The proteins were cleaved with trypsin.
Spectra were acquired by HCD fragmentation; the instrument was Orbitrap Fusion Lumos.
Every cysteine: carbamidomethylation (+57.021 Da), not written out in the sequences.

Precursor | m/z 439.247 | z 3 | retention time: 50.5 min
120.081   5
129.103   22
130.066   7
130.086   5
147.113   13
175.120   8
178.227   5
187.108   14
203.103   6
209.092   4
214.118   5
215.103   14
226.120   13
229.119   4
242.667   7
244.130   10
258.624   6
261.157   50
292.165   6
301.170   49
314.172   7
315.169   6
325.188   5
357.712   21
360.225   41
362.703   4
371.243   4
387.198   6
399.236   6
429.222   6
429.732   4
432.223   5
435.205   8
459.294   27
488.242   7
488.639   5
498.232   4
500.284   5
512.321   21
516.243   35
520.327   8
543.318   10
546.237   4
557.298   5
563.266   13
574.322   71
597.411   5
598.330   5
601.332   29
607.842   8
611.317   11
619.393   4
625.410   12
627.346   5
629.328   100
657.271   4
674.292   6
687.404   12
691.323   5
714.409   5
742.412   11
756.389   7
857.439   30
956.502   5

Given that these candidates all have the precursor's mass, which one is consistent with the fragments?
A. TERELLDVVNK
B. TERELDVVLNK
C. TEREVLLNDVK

Final answer: A, TERELLDVVNK.

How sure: firm
Assigned peaks: y1-H2O (129.103), y1-NH3 (130.086), y1 (147.113), int. DV-CO (187.108), a2 (203.103), int. VN (214.118), int. DV (215.103), int. LD (229.119), y2-NH3 (244.130), b4++ (258.624), y2 (261.157), int. DVV (314.172), b5++ (315.169), y3 (360.225), b6-H2O++ (362.703), b3 (387.198), int. REL (399.236), b7++ (429.222), y4 (459.294), b4-H2O (498.232), int. RELL (512.321), b4 (516.243), y9++ (543.318), y5-NH3 (557.298), y5 (574.322), a5 (601.332), y10++ (607.842), b5-H2O (611.317), b5 (629.328), y6 (687.404), b6 (742.412), b7 (857.439), b8 (956.502)